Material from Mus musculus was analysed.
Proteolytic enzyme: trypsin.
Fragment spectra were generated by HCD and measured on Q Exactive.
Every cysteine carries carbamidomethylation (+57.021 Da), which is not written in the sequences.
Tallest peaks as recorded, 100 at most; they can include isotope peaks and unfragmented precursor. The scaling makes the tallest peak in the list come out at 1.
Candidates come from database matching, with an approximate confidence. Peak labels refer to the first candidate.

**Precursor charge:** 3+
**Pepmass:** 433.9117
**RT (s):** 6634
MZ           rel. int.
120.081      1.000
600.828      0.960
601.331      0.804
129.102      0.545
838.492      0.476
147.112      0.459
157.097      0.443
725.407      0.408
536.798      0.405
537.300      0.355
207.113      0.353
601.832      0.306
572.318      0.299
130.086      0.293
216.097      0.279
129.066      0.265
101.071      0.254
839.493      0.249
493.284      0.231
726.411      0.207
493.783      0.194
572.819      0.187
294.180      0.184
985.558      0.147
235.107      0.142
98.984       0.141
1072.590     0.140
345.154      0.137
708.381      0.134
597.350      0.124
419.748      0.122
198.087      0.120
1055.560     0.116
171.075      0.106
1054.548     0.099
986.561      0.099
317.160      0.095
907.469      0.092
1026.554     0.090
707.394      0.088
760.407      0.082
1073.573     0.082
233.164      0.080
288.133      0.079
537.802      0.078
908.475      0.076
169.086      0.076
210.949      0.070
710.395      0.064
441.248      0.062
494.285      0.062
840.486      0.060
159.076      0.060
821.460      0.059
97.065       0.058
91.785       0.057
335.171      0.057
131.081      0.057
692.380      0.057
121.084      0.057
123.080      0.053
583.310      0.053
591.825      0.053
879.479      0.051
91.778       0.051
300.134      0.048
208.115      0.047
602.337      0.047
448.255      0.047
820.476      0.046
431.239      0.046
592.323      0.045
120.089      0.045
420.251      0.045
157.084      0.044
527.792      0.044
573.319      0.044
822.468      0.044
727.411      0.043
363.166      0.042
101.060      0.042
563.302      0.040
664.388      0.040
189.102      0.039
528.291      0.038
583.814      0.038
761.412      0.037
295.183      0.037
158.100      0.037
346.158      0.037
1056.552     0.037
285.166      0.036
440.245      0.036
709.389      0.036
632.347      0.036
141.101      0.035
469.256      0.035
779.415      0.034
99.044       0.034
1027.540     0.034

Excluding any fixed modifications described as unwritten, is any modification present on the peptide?
No, nothing to report.

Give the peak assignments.
- imm F, 120.08
- y10++, 600.83
- y10++ M+1, 601.33
- a2, 129.10
- y6, 838.49
- y1, 147.11
- b2, 157.10
- y5, 725.41
- y8++, 536.80
- y8++ M+1, 537.30
- internal SF-CO, 207.11
- y10++ M+2, 601.83
- y9++, 572.32
- y1-NH3, 130.09
- internal GAS, 216.10
- internal GA, 129.07
- imm Q, 101.07
- y6 M+1, 839.49
- y7++, 493.28
- y5 M+1, 726.41
- y7++ M+1, 493.78
- y9++ M+1, 572.82
- y2, 294.18
- y7, 985.56
- internal SF, 235.11
- y8, 1072.59
- y5-NH3, 708.38
- y4, 597.35
- y6++, 419.75
- internal GAS-H2O, 198.09
- y8-NH3, 1055.56
- y7 M+1, 986.56
- y8++ M+2, 537.80
- y3, 441.25
- y7++ M+2, 494.29
- internal AS, 159.08
- y6-NH3, 821.46
- internal AS-CO, 131.08
- imm F M+1, 121.08
- y10-H2O++, 591.83
- internal SF-CO M+1, 208.12
- y10++ M+3, 602.34
- y10-H2O++ M+1, 592.32
- y6++ M+1, 420.25
- y8-H2O++, 527.79
- y9++ M+2, 573.32
- y6-NH3 M+1, 822.47
- y5 M+2, 727.41
- internal GASF, 363.17
- y8-H2O++ M+1, 528.29
- y2 M+1, 295.18
- b2 M+1, 158.10
- internal QR, 285.17
- y5-NH3 M+1, 709.39

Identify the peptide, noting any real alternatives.
VGASFLQRFFK (0.99)

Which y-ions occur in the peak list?
y1, y2, y3, y4, y5, y6, y7, y8, y9 and y10.

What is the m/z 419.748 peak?
Ion y6++ is the peak at m/z 419.748: the last 6 residues (LQRFFK), charge 2+.